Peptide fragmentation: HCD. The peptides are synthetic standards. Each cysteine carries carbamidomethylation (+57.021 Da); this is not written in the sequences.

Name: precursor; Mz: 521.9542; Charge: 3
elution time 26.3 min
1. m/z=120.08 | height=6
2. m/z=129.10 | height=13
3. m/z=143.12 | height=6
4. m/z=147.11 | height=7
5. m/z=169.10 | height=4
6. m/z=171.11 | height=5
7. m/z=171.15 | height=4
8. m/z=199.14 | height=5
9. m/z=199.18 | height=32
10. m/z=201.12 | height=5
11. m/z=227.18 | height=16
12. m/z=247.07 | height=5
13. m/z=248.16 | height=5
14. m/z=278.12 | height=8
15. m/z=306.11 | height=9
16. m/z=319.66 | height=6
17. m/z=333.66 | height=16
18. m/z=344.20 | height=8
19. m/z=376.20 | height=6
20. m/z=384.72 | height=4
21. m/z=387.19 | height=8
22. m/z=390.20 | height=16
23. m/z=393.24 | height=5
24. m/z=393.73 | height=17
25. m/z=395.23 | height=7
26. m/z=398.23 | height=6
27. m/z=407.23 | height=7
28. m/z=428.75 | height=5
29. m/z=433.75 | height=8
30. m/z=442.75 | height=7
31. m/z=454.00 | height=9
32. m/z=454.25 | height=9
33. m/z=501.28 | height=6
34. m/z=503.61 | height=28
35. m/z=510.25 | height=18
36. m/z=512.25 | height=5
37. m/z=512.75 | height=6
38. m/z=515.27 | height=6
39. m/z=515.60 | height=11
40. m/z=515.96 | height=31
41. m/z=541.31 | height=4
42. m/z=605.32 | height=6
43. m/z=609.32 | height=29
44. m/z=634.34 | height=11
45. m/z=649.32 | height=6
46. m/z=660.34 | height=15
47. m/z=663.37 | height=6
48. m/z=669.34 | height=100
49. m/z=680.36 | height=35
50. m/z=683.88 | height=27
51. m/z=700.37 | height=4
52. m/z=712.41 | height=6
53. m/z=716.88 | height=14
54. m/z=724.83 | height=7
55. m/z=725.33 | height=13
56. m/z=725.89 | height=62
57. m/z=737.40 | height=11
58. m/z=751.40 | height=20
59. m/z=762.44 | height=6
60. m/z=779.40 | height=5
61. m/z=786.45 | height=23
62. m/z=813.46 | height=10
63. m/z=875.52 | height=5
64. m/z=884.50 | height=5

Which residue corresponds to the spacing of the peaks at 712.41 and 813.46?
Measured gap 101.05 versus residue mass 101.05: a match to threonine (T).

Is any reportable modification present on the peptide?
Modifications to report: none.

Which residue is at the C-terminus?
K = lysine.

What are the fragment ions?
147.11: y1 | 248.16: y2 | 395.23: y3 | 510.25: y4 | 609.32: y5 | 680.36: y6 | 751.40: y7 | 376.20: y7++ | 605.32: y12++ | 669.34: y13++ | 725.89: y14++ | 227.18: b2 | 712.41: b7 | 813.46: b8 | 407.23: b8++ | 884.50: b9 | 442.75: b9++ | 129.10: y1-H2O | 660.34: y13-H2O++ | 716.88: y14-H2O++ | 398.23: b8-H2O++ | 433.75: b9-H2O++ | 700.37: b14-H2O++ | 199.18: a2 | 515.96: precursor-H2O+++ | 143.12: internal AV-CO | 171.11: internal AV | 120.08: F immonium

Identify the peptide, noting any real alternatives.
ILQRGSGTAAVDFTK
Posterior probability: 0.99

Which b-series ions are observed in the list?
b2, b7, b8 and b9.

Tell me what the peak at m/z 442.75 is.
The peak at m/z 442.75 is the ion b9++, which here means the first 9 residues (ILQRGSGTA), charge 2+.

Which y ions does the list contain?
y1, y2, y3, y4, y5, y6, y7, y12, y13 and y14.